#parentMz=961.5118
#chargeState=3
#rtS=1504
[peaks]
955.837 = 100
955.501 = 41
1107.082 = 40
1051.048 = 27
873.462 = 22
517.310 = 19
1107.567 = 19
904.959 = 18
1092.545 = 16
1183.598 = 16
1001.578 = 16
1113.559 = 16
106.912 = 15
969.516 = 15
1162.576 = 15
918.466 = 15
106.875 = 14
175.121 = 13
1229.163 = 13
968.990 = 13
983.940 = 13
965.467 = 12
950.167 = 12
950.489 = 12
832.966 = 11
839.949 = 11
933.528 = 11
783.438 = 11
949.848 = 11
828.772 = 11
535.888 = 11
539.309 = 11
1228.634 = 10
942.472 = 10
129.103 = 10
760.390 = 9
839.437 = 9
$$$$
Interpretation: EGIQNKLYKMPENAQHKLQDTLQR (90%)
PTMs: none
Formula: C124H204N38O39S
Error: +9.3 ppm
Explained intensity: 51%
Cleavages seen: 10 of 23
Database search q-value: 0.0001
Precursor neutral mass: 2881.514 Da
Fragment matches:
175.121: y(1) +R
517.310: y(4) +TLQ
760.390: y(6) +QD
873.462: y(7) +L
1001.578: y(8) +K
839.437: y(14)++
904.959: y(15)++ +M
968.990: y(16)++ +K
1107.082: y(18)++ +LY
783.438: b(7)
1183.598: b(20)++
955.501: precursor-H2O+++
955.837: precursor-NH3+++

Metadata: Derived from Acididesulfobacillus acetoxydans. Sample conditions: strain: DSM 29876; material: cells; medium: anoxic basal medium with glycerol and yeast extract; time: mid-exponential phase; treatment: sulfate as electron acceptor (20 mM sulfate). Cleavage enzyme: trypsin. Recorded with HCD fragmentation (instrument: Orbitrap Exploris 480).